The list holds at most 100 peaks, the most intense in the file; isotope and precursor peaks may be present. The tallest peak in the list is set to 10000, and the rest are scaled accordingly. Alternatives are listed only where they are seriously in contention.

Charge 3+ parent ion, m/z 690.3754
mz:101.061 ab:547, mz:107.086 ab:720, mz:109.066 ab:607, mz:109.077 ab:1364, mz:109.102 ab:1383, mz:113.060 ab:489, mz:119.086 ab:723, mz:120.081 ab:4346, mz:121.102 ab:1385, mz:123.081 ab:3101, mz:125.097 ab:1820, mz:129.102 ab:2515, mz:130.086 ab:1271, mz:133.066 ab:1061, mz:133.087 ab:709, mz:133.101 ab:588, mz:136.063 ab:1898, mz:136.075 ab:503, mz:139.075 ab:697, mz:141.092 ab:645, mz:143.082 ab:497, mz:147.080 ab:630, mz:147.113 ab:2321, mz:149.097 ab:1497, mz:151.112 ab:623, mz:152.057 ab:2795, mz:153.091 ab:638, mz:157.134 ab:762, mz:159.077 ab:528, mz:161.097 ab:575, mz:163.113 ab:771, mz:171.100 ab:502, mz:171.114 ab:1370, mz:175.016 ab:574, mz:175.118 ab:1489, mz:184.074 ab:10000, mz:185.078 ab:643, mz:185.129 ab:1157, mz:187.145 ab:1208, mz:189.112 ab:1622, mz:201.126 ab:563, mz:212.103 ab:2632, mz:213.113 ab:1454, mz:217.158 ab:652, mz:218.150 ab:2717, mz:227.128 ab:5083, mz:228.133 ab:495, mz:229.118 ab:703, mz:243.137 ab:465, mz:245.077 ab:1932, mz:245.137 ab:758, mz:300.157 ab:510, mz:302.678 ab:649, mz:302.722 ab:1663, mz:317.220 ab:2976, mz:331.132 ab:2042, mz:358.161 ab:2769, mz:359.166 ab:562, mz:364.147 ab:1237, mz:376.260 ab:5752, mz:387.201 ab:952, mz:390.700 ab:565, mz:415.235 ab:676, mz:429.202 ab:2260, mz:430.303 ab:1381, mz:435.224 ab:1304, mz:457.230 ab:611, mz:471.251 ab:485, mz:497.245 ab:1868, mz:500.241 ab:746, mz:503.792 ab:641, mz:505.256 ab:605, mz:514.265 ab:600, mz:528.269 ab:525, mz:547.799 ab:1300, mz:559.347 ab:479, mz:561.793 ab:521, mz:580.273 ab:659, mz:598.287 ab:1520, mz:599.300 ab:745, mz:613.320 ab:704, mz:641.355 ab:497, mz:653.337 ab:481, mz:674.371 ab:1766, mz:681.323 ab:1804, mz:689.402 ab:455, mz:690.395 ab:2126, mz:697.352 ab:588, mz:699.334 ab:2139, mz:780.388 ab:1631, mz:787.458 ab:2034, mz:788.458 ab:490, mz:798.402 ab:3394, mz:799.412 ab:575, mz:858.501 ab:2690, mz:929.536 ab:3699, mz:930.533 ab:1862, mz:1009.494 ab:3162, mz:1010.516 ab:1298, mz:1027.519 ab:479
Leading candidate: TPGGGLDTVAGTIAALDEIVAK
P(correct): 99%
PTMs: none | Precursor error: -0.4 ppm | Share of listed intensity explained: 37% | Cleavages seen: 13 of 21 | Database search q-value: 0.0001 | Protein match: Protein disulfide-isomerase erp38 (erp38, Q92249) | Species: Neurospora crassa | Neutral mass: 2068.104 Da | Order not fixed by the main ion series: T1-D7, A10-T12
Matched peaks:
ion	m/z
y1-H2O	129.102
y1-NH3	130.086
y1	147.113
a2	171.114
y2-NH3	201.126
int PGG	212.103
y2	218.150
int GGL	228.133
int ALD	300.157
y3	317.220
int LDE	358.161
int LDE M+1	359.166
int ALDE	429.202
y4	430.303
int DEIV	457.230
y5	559.347
b7-H2O	580.273
b7	598.287
y6	674.371
b8-H2O	681.323
b8	699.334
b9-H2O	780.388
y7	787.458
y7 M+1	788.458
b9	798.402
b9 M+1	799.412
y8	858.501
y9	929.536
y9 M+1	930.533
b12-H2O	1009.494
b12	1027.519

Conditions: Sample source (organism): Neurospora crassa. Sample conditions: strain: FGSC 2489; genotype: wild type; medium: Vogel's salts, pre-grown on 2% sucrose; treatment: D-xylose; dose: 2 mM; time: 2 minute; extract: IMAC phosphopeptide enrichment. Proteins were digested with trypsin. Acquired on Q Exactive.